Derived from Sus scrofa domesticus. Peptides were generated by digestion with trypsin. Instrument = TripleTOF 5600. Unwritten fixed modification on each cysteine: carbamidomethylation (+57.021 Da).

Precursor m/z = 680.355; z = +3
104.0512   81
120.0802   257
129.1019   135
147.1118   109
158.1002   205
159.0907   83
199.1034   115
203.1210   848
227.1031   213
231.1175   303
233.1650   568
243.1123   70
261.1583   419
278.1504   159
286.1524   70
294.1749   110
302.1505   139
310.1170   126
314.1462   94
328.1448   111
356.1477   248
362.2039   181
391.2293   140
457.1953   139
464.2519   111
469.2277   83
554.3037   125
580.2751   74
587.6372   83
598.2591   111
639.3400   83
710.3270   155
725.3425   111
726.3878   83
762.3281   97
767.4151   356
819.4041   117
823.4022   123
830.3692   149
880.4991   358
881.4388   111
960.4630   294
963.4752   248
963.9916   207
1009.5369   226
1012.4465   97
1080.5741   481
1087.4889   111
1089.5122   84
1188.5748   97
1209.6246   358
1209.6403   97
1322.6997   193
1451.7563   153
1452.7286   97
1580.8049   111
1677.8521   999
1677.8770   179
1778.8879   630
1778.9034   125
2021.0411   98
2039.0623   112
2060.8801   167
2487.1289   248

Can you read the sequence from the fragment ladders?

With m/z 680.355 and charge 3+, the precursor has a neutral mass of 2038.043 Da.

The y series is read from the C-terminus and starts from water plus a proton (19.018):
y1 147.1118: +128.0940 = K
y2 294.1749: +147.0631 = F
y3 391.2293: +97.0544 = P
y4 554.3037: +163.0744 = Y
y6 767.4151: +213.1114 = perhaps G + R, or N + V (order unknown)
y7 880.4991: +113.0840 = L/I
y8 1009.5369: +129.0378 = E
y9 1080.5741: +71.0372 = A
y10 1209.6246: +129.0505 = E
y11 1322.6997: +113.0751 = L/I
y12 1451.7563: +129.0566 = E
y13 1580.8049: +129.0486 = E
y14 1677.8521: +97.0472 = P
y15 1778.9034: +101.0513 = T
From the final y ion to the full peptide (MH+): 260.15 = perhaps F + L/I (order unknown)

For the b series, read from the N-terminus and start from a proton (1.007):
b2 261.1583: +260.1510 = perhaps F + L/I (order unknown)
b3 362.2039: +101.0456 = T

Partial sequence: [gap 260.1510]TPEELEAEL[gap 213.1114]YPFK. L stands for leucine or isoleucine, which have the same mass.

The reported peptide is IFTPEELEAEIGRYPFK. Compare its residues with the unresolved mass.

Gap 260.1510 -> IF (260.152)
Gap 213.1114 -> GR (213.123)
Whole peptide: calculated 2038.041 Da, measured 2038.043.

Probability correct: 99%
Annotated peaks: 120.0802: immonium F; 129.1019: y1-H2O; 147.1118: y1; 227.1031: internal PE; 233.1650: a2; 261.1583: b2; 294.1749: y2; 362.2039: b3; 391.2293: y3; 469.2277: internal PEEL; 554.3037: y4; 726.3878: y12(2+); 767.4151: y6; 880.4991: y7; 881.4388: y15-NH3(2+); 963.4752: y16(2+); 1009.5369: y8; 1080.5741: y9; 1209.6246: y10; 1322.6997: y11; 1451.7563: y12; 1580.8049: y13; 1677.8521: y14; 1778.9034: y15